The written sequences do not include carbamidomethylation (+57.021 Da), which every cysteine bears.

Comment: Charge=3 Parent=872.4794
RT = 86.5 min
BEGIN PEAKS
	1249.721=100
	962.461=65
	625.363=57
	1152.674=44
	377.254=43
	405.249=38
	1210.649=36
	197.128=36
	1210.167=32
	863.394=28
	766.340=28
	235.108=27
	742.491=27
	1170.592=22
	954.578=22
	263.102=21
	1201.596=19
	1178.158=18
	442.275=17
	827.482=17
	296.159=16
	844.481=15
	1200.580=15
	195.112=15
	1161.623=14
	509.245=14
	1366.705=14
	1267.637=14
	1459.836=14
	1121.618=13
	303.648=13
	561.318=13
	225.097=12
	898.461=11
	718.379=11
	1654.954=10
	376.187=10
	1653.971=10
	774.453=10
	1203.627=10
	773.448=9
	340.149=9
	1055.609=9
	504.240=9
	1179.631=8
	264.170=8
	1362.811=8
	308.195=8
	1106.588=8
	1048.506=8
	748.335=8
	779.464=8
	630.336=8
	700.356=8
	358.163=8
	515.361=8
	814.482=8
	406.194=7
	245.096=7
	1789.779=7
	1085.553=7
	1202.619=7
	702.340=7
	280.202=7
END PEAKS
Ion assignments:
mz,ion
515.361,y_4
742.491,y_6 +QV
954.578,y_8 +PD
1055.609,y_9 +T
1152.674,y_10 +P
1249.721,y_11 +P
625.363,y_11^2+
1362.811,y_12 +L
1459.836,y_13 +P
1653.971,y_15 +PP
827.482,y_15^2+
1161.623,y_21^2+
1210.167,y_22^2+ +P
197.128,b_2 +VP
718.379,b_7
962.461,b_9 +PM[Oxidation]
1366.705,b_13
1178.158,y_22-CH4SO^2+
700.356,b_7-H2O
898.461,b_9-CH4SO
195.112,internal PP
245.096,internal PM[Oxidation]
296.159,internal PPT
308.195,internal PPL
405.249,internal PPPL
What it could be:
1. VPPPPETPM[Oxidation]PPPLPPTPDQVIVRK 99%
Elemental formula: C121H195N29O33S
Monoisotopic mass: 2614.4193 Da
Bonds covered: 12 of 23
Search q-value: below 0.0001
From protein: Splicing factor 3A subunit 1 (SF3A1, Q15459)
Residues: 368-391
Taxon: Homo sapiens
Precursor neutral mass: 2614.416 Da

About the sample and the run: The study covers Caenorhabditis elegans and Homo sapiens. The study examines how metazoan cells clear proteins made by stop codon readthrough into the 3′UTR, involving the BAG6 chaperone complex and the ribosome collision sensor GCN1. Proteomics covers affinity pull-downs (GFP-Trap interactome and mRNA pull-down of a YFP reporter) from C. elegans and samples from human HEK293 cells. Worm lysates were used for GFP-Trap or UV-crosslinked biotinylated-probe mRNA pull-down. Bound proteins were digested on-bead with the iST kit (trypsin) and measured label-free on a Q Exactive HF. The protease used was trypsin. Spectra from Q Exactive HF, fragmentation method HCD.